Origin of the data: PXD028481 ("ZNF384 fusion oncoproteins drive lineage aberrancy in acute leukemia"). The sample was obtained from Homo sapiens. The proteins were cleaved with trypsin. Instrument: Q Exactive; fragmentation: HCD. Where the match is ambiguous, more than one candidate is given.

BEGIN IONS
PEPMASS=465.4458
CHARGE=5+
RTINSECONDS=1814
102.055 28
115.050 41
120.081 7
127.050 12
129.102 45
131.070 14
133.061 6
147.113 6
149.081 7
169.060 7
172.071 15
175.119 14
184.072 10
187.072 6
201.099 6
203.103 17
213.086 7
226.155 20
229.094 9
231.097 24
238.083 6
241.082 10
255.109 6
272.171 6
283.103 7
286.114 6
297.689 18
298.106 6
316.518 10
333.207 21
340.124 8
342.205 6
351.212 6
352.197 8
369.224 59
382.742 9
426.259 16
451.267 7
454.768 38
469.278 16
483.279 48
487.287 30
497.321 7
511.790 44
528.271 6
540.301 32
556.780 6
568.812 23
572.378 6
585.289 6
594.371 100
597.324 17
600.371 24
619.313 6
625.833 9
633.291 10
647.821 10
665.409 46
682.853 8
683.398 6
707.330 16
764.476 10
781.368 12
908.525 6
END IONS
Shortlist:
#1 KVASTLTEEGGGGGGGGGSVAPKPPR 99%
Monoisotopic mass: 2322.1928 Da
Error: -0.1 ppm
Explained intensity: 77%
Precursor neutral mass: 2322.193 Da
Residues the ladder does not order: K1-T5
Assignments:
102.055  immonium E
115.050  int(GG)
169.060  int(EG-H2O)
172.071  int(GGG)
175.119  y1
187.072  int(EG)
203.103  int(TE-CO)
213.086  int(TE-H2O)
226.155  int(PK)
229.094  int(GGGG)
231.097  int(TE)
272.171  y2
297.689  y5²⁺
333.207  y6²⁺
342.205  b7-H2O²⁺
351.212  b7²⁺
352.197  y3-NH3
369.224  y3
382.742  y7²⁺
426.259  y8²⁺
454.768  y9²⁺
469.278  b5-H2O
483.279  y10²⁺
487.287  b5
497.321  y4
511.790  y11²⁺
528.271  b11-H2O²⁺
540.301  y12²⁺
556.780  b12-H2O²⁺
568.812  y13²⁺
572.378  a6
585.289  b13-H2O²⁺
594.371  y5
597.324  y14²⁺
600.371  b6
625.833  y15²⁺
665.409  y6
682.853  y17²⁺
764.476  y7
908.525  y9